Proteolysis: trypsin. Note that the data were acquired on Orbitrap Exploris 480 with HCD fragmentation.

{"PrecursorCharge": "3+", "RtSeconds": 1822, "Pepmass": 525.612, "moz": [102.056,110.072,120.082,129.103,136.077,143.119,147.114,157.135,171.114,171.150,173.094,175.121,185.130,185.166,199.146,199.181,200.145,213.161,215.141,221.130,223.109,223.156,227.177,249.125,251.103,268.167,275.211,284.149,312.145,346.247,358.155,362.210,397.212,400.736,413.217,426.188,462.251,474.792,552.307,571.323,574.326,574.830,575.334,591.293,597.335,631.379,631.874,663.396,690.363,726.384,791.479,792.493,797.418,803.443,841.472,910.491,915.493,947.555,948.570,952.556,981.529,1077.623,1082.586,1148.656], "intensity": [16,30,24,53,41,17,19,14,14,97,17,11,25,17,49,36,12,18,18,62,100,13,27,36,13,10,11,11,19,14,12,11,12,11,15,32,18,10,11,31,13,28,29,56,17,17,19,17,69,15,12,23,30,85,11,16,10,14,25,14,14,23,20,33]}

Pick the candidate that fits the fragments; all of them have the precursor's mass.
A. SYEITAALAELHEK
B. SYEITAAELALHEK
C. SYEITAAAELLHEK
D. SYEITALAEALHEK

D, i.e. SYEITALAEALHEK. How many b and y ions match? 7 for A, 7 for B, 6 for C and 9 for D.

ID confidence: 0.99
Fragment annotation: Imm-E at 102.056 | Imm-H at 110.072 | y1-H2O at 129.103 | Imm-Y at 136.077 | y1 at 147.114 | a2 at 223.109 | b2 at 251.103 | y3 at 413.217 | y5 at 597.335 | y6 at 726.384 | y7 at 797.418 | y8 at 910.491 | y9 at 981.529 | y10 at 1082.586